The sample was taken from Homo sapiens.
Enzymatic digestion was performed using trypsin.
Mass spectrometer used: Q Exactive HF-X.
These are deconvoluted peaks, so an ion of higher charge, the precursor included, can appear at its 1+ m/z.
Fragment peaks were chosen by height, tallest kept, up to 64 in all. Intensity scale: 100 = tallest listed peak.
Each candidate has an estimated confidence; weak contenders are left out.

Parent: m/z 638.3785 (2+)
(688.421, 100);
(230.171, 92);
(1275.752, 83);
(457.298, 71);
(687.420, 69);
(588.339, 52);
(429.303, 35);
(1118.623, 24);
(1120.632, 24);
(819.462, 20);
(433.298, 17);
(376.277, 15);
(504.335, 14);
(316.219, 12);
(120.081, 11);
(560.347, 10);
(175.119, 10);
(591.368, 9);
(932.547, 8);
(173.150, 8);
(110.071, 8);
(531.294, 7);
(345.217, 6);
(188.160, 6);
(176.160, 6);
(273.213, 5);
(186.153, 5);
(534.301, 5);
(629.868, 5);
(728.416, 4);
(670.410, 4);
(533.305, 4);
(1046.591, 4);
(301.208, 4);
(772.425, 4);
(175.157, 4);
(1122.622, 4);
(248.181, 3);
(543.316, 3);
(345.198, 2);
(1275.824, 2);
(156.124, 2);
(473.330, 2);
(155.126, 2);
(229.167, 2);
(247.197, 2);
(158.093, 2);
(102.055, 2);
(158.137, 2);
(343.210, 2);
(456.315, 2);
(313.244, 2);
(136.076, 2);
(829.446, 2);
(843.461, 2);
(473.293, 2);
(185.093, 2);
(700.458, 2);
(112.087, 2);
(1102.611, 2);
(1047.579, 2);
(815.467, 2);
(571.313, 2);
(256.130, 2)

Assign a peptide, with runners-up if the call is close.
{"(tmt)-NLMPSAGK(tmt)": "very high, 99%"}

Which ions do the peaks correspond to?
{"internal-PS": 185.093, "cleaved tag": 230.171, "internal-PSA": 256.130, "a1": 316.219, "y1": 376.277, "a2": 429.303, "y2": 433.298, "b2": 457.298, "y3": 504.335, "a3": 560.347, "b3-NH3": 571.313, "b3": 588.339, "y4": 591.368, "parent-NH3²⁺": 629.868, "y5-H2O": 670.410, "y5": 688.421, "b5": 772.425, "a6": 815.467, "y6": 819.462, "b6": 843.461, "y7": 932.547, "parent": 1275.752}

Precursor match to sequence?
The error is +0.2 ppm relative to the theoretical m/z of 638.3784.

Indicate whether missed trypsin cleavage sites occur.
No missed sites.

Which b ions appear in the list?
b2, b3, b5 and b6.